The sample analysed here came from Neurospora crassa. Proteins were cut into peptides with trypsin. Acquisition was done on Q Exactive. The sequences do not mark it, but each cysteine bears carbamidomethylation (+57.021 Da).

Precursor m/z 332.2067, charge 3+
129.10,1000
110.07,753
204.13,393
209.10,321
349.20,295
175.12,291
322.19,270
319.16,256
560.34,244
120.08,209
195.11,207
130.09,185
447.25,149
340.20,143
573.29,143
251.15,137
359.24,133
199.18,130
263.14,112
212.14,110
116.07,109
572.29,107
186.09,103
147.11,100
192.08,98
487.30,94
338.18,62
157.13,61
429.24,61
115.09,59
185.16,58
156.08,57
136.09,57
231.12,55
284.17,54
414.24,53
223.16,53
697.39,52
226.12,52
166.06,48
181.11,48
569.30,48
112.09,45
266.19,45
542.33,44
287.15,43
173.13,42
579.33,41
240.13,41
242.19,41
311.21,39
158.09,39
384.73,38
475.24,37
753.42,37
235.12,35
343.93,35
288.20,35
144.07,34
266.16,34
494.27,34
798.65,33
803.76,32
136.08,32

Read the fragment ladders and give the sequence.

Given a precursor m/z of 332.2067 and a charge of 3+, the neutral mass equals 993.598 Da.

y ions, from the C-terminus, starting at water plus a proton (19.018):
y1 147.11: +128.09 = K
y2 204.13: +57.02 = G
y3 319.16: +115.03 = D
y4 447.25: +128.09 = K
y5 560.34: +113.09 = L/I
y6 697.39: +137.05 = H
Final y -> MH+: 297.22 = a gap that this step does not resolve

Result: <297.22>HLKDGK, incomplete where a mass is shown. Mass does not tell L from I, so L stands for either.

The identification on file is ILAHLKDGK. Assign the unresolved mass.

The gap of 297.22 is ILA, calculated 297.205.
Peptide mass: 993.597 Da (calculated).

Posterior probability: 0.99
Ions assigned:
129.10	y1-H2O
110.07	imm. H
204.13	y2
349.20	y6²⁺
322.19	int. LAH
319.16	y3
560.34	y5
130.09	y1-NH3
447.25	y4
340.20	y6-H2O²⁺
199.18	a2
147.11	y1
429.24	y4-H2O
697.39	y6
542.33	y5-H2O
384.73	y7²⁺
494.27	int. HLKD